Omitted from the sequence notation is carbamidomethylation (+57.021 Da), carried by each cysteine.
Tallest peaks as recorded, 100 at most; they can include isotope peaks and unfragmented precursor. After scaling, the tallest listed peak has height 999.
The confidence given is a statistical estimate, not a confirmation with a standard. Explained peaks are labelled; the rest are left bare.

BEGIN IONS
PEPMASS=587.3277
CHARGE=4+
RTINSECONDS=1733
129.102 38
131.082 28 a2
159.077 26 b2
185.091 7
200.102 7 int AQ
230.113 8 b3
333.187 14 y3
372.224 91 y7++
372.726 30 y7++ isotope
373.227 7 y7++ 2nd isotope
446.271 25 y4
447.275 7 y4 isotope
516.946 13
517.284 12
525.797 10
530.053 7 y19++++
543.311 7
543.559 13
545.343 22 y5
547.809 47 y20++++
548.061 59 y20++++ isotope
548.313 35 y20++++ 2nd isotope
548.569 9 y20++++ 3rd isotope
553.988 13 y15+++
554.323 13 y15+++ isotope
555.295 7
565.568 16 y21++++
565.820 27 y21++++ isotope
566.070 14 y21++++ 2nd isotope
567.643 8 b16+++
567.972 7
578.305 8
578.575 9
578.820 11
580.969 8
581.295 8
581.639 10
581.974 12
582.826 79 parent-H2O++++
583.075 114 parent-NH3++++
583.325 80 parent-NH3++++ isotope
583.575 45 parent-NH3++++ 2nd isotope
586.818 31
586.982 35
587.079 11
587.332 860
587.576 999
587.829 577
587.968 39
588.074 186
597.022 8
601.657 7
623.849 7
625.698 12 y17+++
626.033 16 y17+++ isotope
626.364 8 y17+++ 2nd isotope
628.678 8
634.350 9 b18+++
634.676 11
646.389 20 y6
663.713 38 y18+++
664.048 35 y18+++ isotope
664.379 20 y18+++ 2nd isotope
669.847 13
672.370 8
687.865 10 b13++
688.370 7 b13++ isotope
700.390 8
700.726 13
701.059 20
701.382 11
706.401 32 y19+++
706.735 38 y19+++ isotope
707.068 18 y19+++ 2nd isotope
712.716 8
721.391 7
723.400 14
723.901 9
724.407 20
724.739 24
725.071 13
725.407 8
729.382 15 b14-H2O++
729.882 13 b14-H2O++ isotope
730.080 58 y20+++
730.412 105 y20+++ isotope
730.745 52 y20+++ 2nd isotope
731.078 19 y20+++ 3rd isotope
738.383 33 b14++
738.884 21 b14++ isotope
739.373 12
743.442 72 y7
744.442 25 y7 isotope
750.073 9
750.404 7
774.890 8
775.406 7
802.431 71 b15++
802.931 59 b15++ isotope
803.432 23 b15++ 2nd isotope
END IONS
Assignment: SAAQNSKPRLSFSTKPTVLASR [near certain, 99%]
Molecular formula: C101H172N32O32 | Precursor error: +0.1 ppm | Explained intensity: 34% | Backbone bonds with an ion: 13 of 21 | Observed mass: 2345.282 Da | Stretches of unproven order: S6-K7, P8-S13, A20-R22

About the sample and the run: Sample details: run type: standard. Dissociation method: HCD. No biological sample was used; the peptides were synthesised.